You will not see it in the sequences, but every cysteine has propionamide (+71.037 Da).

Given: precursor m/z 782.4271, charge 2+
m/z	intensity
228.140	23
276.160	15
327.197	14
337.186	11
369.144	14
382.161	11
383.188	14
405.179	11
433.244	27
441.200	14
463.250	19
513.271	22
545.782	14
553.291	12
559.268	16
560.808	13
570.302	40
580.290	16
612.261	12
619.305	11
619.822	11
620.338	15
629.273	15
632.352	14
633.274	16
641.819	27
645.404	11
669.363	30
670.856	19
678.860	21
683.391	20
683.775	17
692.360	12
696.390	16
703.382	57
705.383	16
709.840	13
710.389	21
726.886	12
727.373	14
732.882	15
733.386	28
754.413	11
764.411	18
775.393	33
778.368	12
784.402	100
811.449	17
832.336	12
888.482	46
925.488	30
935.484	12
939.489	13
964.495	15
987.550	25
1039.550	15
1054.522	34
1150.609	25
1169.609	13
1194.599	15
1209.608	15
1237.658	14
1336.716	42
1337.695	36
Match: VQVSYVIRDEVEK
Est. probability: 0.99
Mods: none
Calculated monoisotopic mass: 1562.8304 Da
Intensity explained: 18%
Bonds covered: 9 of 12
From protein: WD repeat-containing protein 48 (WDR48, Q8TAF3)
Protein's organism: Homo sapiens
Measured neutral mass: 1562.840 Da
Stretches of unproven order: D9-V11, E12-K13
Annotated peaks: 276.16: y2 | 327.20: b3 | 619.31: y5 | 732.88: y12++ | 775.39: y6 | 888.48: y7 | 987.55: y8 | 1150.61: y9 | 1237.66: y10 | 1336.72: y11

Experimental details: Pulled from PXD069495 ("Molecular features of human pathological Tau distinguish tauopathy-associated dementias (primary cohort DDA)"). The sample material stems from Homo sapiens. Recorded for this sample: material: cerebral cortex; clinical group: Alzheimer disease; extract: sarkosyl-insoluble fraction. Peptides were produced with trypsin as the protease. The experiment used timsTOF Pro as its mass spectrometer.